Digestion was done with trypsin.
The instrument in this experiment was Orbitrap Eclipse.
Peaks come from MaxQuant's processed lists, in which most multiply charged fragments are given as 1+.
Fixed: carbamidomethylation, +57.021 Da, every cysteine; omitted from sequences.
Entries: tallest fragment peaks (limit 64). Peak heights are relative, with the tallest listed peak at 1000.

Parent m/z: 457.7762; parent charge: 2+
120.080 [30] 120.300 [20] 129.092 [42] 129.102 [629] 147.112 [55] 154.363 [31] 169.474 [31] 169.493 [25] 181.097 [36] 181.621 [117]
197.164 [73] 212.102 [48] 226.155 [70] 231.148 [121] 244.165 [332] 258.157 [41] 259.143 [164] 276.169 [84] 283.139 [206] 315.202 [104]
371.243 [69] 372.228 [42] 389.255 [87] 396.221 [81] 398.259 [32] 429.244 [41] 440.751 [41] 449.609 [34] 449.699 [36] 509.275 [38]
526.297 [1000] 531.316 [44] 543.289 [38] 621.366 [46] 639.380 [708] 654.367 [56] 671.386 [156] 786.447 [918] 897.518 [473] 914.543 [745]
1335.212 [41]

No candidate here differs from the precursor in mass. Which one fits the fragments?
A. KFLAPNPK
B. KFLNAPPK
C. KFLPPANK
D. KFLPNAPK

Pick D, KFLPNAPK.

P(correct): 0.99
Fragment matches: 120.08 imm(F), 129.10 y1-H2O, 147.11 y1, 212.10 int PN, 226.16 y2-H2O, 244.17 y2, 258.16 b2-H2O, 259.14 b2-NH3, 276.17 b2, 283.14 int PNA, 315.20 y3, 371.24 b3-H2O, 372.23 b3-NH3, 389.26 b3, 396.22 int LPNA, 429.24 y4, 509.28 y5-NH3, 526.30 y5, 639.38 y6, 671.39 b6, 786.45 y7, 914.54 prec